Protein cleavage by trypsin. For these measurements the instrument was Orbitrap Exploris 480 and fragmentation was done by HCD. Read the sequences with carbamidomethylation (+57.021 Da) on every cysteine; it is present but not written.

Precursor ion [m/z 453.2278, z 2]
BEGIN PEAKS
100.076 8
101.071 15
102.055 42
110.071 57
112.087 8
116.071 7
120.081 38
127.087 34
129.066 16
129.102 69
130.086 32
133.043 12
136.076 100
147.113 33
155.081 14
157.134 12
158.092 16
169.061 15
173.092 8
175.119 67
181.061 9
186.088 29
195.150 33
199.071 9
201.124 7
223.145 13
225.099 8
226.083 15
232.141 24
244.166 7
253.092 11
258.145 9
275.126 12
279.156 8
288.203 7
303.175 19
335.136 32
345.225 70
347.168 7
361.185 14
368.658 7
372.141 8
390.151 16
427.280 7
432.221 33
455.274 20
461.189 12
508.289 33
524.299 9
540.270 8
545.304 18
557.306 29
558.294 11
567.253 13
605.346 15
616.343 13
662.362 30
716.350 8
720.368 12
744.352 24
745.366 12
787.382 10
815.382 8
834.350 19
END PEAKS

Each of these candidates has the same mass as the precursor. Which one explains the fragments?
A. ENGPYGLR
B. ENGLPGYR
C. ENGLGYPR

ENGPYGLR, listed as A. Series b and y, matched ions: 7 for A, 4 for B and 4 for C.

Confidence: 99%
What each peak is: a1 102.055 | imm. R-NH3 112.087 | imm. Y 136.076 | y1-NH3 158.092 | y1 175.119 | b2-H2O 226.083 | y2 288.203 | y5^2+ 303.175 | y3 345.225 | y4 508.289 | y5 605.346 | y6 662.362